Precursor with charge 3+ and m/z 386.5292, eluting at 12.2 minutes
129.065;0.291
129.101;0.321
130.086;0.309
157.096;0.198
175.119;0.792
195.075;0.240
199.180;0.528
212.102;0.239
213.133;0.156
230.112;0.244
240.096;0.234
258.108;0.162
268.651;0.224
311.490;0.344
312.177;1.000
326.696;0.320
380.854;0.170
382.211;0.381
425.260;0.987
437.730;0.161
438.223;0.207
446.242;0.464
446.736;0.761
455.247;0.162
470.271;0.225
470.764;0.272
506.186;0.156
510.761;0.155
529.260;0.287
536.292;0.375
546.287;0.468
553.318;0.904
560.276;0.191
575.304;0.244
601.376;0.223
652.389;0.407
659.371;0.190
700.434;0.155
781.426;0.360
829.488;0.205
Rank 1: M(+15.99)TQEVQIHR, probability 99%
Mods: oxidation on M1
Chemical formula: C47H80N16O16S
Calculated mass: 1156.5659 Da
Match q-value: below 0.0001
Taxon: Caenorhabditis elegans
Precursor neutral mass: 1156.566 Da
Stretches of unproven order: M1-T2
Annotation:
  175.119 y1
  312.177 y2
  425.260 y3
  213.133 y3^2+
  553.318 y4
  652.389 y5
  326.696 y5^2+
  781.426 y6
  455.247 y7^2+
  506.186 b4
  536.292 y4-17
  268.651 y4-17^2+
  382.211 y6-18^2+
  446.242 y7-18^2+
  446.736 y7-17^2+
  380.854 precursor-17^3+
  212.102 TQ-18 internal
  230.112 TQ internal
  240.096 QE-18 internal
  258.108 QE internal

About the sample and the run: Sample species: Caenorhabditis elegans. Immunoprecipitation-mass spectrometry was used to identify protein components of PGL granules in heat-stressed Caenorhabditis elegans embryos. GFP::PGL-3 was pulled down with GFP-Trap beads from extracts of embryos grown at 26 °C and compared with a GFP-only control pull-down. Recorded for this sample: material: embryos; treatment: heat stress (26 °C); extract: GFP-Trap immunoprecipitation. For digestion, trypsin was used. Instrument: Orbitrap Exploris 480, HCD.